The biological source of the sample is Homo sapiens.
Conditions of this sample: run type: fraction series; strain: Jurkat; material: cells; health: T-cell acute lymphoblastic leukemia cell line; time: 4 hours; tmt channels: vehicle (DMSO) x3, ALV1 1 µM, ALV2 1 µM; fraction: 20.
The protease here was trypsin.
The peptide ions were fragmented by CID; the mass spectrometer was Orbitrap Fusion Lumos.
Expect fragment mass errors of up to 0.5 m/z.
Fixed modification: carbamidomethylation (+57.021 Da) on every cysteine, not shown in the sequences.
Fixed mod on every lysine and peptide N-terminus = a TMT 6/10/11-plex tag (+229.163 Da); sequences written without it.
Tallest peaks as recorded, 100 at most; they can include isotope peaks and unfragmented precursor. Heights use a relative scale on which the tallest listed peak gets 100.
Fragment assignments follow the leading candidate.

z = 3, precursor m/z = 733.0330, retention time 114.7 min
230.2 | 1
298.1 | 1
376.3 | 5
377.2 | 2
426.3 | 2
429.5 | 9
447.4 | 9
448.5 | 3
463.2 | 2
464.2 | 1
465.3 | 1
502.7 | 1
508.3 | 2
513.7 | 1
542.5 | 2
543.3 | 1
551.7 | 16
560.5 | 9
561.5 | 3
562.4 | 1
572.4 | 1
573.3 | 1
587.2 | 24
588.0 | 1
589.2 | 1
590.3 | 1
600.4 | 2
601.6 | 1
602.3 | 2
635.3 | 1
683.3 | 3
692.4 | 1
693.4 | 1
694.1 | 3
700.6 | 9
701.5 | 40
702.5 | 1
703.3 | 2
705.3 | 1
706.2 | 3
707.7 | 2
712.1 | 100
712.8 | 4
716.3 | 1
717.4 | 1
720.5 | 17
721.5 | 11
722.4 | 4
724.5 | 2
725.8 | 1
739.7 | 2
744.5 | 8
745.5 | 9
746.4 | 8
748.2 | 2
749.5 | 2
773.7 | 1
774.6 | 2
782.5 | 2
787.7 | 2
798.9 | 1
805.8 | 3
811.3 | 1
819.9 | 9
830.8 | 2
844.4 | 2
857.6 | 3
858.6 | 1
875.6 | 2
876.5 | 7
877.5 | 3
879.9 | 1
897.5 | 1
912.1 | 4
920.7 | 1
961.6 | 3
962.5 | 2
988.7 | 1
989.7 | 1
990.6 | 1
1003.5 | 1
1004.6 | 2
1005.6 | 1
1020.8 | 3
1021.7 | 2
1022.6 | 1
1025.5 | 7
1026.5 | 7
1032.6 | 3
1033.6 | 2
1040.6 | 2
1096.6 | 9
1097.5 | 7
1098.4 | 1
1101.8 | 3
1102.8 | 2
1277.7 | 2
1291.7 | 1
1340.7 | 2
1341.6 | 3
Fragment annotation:
376.3 → y1 +K
447.4 → y2 +A
560.5 → y3 +L
720.5 → y4 +C
857.6 → y5 +H
429.5 → y5²⁺
1101.8 → y7 +PF
551.7 → y7²⁺
587.2 → y8²⁺ +A
1025.5 → b6
1096.6 → b7 +A
1340.7 → b9 +PF
739.7 → b10²⁺ +H
448.5 → y2 M+1
561.5 → y3 M+1
858.6 → y5 M+1
1097.5 → b7 M+1
1102.8 → y7 M+1
Plausible peptides:
1. EM[Oxidation]ENFEAPFHCLAK | 99%
Mods: oxidation on M2
Chemical formula: C92[13C]8H151N21[15N]2O28S2
Error: +1.0 ppm
Organism: Homo sapiens
Residues whose order the peaks leave open: E1-E6, P8-F9